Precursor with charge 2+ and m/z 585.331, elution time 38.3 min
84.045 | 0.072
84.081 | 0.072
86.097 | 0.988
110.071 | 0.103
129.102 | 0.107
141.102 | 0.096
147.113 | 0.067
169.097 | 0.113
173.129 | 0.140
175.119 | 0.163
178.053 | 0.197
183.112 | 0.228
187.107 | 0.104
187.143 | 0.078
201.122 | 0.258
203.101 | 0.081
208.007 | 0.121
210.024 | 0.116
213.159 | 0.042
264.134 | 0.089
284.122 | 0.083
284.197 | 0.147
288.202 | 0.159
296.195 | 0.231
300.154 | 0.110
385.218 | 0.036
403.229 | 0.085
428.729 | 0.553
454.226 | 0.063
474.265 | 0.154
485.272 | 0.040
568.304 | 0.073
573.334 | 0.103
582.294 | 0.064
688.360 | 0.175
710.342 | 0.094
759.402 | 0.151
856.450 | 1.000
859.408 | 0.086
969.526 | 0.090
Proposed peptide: VTIPADVAQQK, near certain, 99%
Mods: none | Molecular formula: C51H88N14O17 | Calculated monoisotopic mass: 1168.6452 Da | Matched intensity: 73% | Cleavages seen: 8 of 10 | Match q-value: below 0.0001 | Order taken from the database: V1-T2
Fragment assignments: 147.113 [y1], 403.229 [y3], 474.265 [y4], 573.334 [y5], 688.360 [y6], 759.402 [y7], 856.450 [y8], 428.729 [y8²⁺], 969.526 [y9], 485.272 [y9²⁺], 201.122 [b2], 129.102 [y1-H2O], 385.218 [y3-H2O], 183.112 [b2-H2O], 296.195 [b3-H2O], 173.129 [a2], 141.102 [internal PA-CO], 169.097 [internal PA], 284.122 [internal PAD], 454.226 [internal PADVA], 84.045 [imm. Q-NH3], 84.081 [imm. K-NH3], 86.097 [imm. L/I]

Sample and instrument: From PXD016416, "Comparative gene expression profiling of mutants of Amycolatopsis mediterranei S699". The biological material was derived from Amycolatopsis mediterranei S699. Recorded for this sample: material: cells. The proteins underwent trypsin digestion. Which instrument? Q Exactive.